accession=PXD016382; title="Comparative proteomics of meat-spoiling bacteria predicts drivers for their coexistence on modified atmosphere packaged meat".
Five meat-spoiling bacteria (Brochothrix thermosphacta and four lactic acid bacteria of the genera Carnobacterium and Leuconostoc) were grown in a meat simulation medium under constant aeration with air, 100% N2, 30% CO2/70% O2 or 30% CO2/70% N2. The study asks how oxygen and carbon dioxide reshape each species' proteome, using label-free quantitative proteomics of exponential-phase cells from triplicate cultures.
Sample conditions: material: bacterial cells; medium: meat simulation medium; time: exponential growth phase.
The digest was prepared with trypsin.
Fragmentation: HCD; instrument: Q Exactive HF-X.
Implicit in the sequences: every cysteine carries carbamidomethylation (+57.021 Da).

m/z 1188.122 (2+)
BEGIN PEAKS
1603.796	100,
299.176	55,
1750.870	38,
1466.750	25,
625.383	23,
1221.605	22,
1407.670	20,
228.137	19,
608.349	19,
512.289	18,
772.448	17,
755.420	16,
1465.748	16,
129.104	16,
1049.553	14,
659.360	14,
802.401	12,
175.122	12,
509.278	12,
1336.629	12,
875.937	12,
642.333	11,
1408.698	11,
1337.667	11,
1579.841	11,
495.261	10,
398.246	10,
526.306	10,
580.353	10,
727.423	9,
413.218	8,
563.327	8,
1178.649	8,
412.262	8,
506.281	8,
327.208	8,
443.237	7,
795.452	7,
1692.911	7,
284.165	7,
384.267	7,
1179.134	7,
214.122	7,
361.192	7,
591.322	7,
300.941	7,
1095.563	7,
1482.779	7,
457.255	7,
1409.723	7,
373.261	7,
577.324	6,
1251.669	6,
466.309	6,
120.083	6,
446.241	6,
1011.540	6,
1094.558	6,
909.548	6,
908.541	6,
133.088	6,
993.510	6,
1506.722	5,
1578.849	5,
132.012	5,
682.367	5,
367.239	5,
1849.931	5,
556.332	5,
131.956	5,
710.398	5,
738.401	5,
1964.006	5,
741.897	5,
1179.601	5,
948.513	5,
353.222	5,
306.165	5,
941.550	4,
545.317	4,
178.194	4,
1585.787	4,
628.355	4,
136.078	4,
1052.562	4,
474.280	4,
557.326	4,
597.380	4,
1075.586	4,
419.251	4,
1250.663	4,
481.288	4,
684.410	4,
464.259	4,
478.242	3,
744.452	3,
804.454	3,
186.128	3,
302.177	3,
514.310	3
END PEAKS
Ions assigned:
mz,ion
175.122,y(1) +R
306.165,y(2) +M
419.251,y(3) +L
506.281,y(4) +S
577.324,y(5) +A
804.454,y(7) +NL
948.513,y(9) +GS
1049.553,y(10) +T
1221.605,y(12) +GD
1336.629,y(13) +D
1407.670,y(14) +A
1603.796,y(16) +PV
802.401,y(16)^2
1750.870,y(17) +F
875.937,y(17)^2
1849.931,y(18) +V
1964.006,y(19) +N
228.137,b(2) +LN
299.176,b(3) +A
412.262,b(4) +I
526.306,b(5) +N
625.383,b(6) +V
772.448,b(7) +F
1585.787,y(16)-H2O
509.278,b(5)-NH3
608.349,b(6)-NH3
755.420,b(7)-NH3
1409.723,b(14)-H2O
1466.750,b(15)-H2O
384.267,a(4)
597.380,a(6)
744.452,a(7)
1179.601,prec-NH3^2
186.128,int. NV-CO
214.122,int. NV
327.208,int. INV
361.192,int. NVF
398.246,int. AINV
413.218,int. NAIN
474.280,int. INVF
120.083,imm. F
Likeliest peptide: LNAINVFPVADGDTGSNLASLMR, 99%
PTMs: none | Monoisotopic mass: 2374.1951 Da | Explained intensity: 59% | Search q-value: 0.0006 | Protein match: Fatty acid-binding protein DegV (BTBSAS_20165, A0A1D2LSL7) | Residues: 30-52 | Observed mass: 2374.229 Da | Stretches of unproven order: L1-N2, P8-V9, G12-D13, G15-S16, N17-L18